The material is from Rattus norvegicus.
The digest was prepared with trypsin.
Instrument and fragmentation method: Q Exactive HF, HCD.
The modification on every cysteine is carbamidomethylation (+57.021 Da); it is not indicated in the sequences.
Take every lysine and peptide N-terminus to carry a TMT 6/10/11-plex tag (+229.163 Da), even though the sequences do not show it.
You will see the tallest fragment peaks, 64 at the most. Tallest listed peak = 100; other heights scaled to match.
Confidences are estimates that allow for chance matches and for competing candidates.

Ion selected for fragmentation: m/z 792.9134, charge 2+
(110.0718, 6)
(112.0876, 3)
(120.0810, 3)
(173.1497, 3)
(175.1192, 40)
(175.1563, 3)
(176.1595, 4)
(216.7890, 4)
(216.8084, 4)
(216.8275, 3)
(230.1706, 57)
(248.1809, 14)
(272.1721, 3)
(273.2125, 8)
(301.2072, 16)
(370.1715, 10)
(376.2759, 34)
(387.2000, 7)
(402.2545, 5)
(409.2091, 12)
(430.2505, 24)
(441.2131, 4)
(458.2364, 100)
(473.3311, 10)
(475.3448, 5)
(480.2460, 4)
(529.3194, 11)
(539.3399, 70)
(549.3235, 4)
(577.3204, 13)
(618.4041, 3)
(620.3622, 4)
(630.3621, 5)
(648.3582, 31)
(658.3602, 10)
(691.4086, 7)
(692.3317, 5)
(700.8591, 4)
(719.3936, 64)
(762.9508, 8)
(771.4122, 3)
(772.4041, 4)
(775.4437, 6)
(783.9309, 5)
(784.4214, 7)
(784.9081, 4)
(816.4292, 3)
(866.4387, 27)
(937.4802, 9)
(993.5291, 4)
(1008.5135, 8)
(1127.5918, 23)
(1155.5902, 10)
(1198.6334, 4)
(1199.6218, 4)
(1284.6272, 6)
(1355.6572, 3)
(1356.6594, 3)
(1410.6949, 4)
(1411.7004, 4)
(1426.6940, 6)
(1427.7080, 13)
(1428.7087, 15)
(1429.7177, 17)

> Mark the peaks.
175.12  y1
387.20  y3
458.24  y4
866.44  y8
937.48  y9
1008.51  y10
1155.59  y11
1284.63  y12
301.21  b1
430.25  b2
577.32  b3
648.36  b4
719.39  b5
1127.59  b9
1198.63  b10
370.17  y3-NH3
441.21  y4-NH3
273.21  a1
402.25  a2
549.32  a3
620.36  a4
409.21  PPVD internal
480.25  PPVDA internal
112.09  R-NH3 immonium
120.08  F immonium
230.17  whole tag

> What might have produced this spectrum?
1) AEFAAPPVDAPDR | almost certain, 99%

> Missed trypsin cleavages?
No missed cleavages.

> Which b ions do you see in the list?
b1, b2, b3, b4, b5, b9 and b10.

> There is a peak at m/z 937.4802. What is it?
For m/z 937.4802, the assignment is y9: the last 9 residues (APPVDAPDR), charge 1+.